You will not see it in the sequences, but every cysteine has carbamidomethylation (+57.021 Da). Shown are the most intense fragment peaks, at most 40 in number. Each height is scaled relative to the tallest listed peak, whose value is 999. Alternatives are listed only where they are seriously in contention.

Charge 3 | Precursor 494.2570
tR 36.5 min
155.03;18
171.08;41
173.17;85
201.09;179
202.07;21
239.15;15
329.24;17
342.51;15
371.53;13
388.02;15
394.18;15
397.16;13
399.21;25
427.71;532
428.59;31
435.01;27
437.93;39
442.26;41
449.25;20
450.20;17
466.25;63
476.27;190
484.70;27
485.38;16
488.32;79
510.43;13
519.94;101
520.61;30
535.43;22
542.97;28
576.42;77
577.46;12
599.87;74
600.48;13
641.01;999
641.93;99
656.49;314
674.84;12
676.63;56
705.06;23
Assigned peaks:
| m/z | ion |
|---|---|
| 542.97 | y9 2+ |
| 641.01 | y11 2+ |
| 427.71 | y11 3+ |
| 201.09 | b2 |
| 173.17 | a2 |
Sequence: VTPVLSAHWGEER 85%
Molecular formula: C66H101N19O20 | Theoretical neutral mass: 1479.7470 Da | Cleavages seen: 2 of 12 | Protein: NADH-quinone oxidoreductase subunit F (H641_05903, U1FA80) | Residues: 12-24 | Taxon: Cutibacterium granulosum | Neutral mass: 1479.749 Da | Residues whose order the peaks leave open: V1-T2, P3-V4, L5-R13

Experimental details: organism=Cutibacterium granulosum DSM 20700. Proteolytic enzyme: trypsin. Note that the data were acquired on Orbitrap Fusion Lumos with CID fragmentation. Expect fragment mass errors of up to 0.5 m/z.